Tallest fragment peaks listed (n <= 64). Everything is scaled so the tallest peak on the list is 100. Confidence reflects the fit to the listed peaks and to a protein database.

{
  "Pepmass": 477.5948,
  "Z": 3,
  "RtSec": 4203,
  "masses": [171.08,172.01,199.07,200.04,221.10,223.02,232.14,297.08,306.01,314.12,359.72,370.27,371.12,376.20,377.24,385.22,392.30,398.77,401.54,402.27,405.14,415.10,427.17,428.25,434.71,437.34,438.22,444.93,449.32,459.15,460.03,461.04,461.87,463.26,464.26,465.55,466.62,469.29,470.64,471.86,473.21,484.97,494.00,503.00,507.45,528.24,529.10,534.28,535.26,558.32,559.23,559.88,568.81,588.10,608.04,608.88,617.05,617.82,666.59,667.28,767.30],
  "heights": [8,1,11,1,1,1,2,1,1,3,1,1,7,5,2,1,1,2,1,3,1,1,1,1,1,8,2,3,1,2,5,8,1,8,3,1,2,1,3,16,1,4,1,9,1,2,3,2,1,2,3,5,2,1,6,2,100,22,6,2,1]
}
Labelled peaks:
* 171.08 = a2
* 199.07 = b2
* 314.12 = b3
* 376.20 = y1
* 437.34 = y6++
* 463.26 = y2
* 464.26 = y2 iso1
* 471.86 = prec-H2O+++
* 503.00 = y7++
* 528.24 = b10++
* 558.32 = b5
* 559.23 = y8++
* 617.05 = y9++
Candidate peptides:
* VVDLMAHMASK(tmt) (99%)
Mods: a TMT 6/10/11-plex tag on K11
Formula: C59[13C]4H108N15[15N]O17S2
Mass error: +0.1 ppm
Explained intensity: 59%
Bonds covered: 6 of 10
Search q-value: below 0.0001
Observed mass: 1429.763 Da

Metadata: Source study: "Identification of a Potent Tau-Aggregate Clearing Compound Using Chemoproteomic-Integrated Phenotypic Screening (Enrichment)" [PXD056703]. Sample origin: Homo sapiens. The sample: strain: SH-SY5Y; material: cell lysate; extract: streptavidin enrichment of probe-labelled proteins. Proteolysis: trypsin. Instrument: Orbitrap Fusion Lumos, CID. Fragment masses are of low resolution, good to about 0.5 m/z.